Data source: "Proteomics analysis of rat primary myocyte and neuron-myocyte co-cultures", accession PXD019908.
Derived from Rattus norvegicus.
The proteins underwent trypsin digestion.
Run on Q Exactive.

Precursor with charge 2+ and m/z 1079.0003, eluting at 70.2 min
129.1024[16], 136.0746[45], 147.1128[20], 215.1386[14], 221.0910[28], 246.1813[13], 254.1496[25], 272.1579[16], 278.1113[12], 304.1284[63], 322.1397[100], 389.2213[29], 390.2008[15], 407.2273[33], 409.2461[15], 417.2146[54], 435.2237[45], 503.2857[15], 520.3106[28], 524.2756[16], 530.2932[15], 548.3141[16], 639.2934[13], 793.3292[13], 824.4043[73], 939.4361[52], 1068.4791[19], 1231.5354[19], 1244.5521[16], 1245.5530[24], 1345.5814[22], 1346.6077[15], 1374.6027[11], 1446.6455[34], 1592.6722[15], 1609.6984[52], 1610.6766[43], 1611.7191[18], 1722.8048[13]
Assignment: YGTLIYTNYEN(+0.98)GKDDYVK - 98%
Elemental formula: C98H141N21O34
Monoisotopic mass: 2155.9950 Da
Error: -4.1 ppm
Explained intensity: 82%
Organism: Rattus norvegicus
Observed mass: 2155.986 Da
Peak identities:
| m/z | ion |
|---|---|
| 322.1397 | b(3) |
| 824.4043 | y(7) |
| 304.1284 | b(3)-18 |
| 417.2146 | b(4)-18 |
| 939.4361 | y(8) |
| 1609.6984 | y(13) |
| 136.0746 | imm(Y) |
| 435.2237 | b(4) |
| 1446.6455 | y(12) |
| 407.2273 | a(4) |
| 520.3106 | a(5) |
| 221.0910 | b(2) |
| 254.1496 | internal-GTL-18 |
| 1345.5814 | y(11) |
| 147.1128 | y(1) |
| 1068.4791 | y(9) |
| 1231.5354 | y(10) |
| 548.3141 | b(5) |
| 129.1024 | y(1)-18 |
| 272.1579 | internal-GTL |
| 524.2756 | y(4) |
| 1592.6722 | y(13)-17 |
| 409.2461 | y(3) |
| 530.2932 | b(5)-18 |
| 215.1386 | internal-TL |
| 1722.8048 | y(14) |
| 639.2934 | y(5) |
| 246.1813 | y(2) |
| 278.1113 | internal-NY |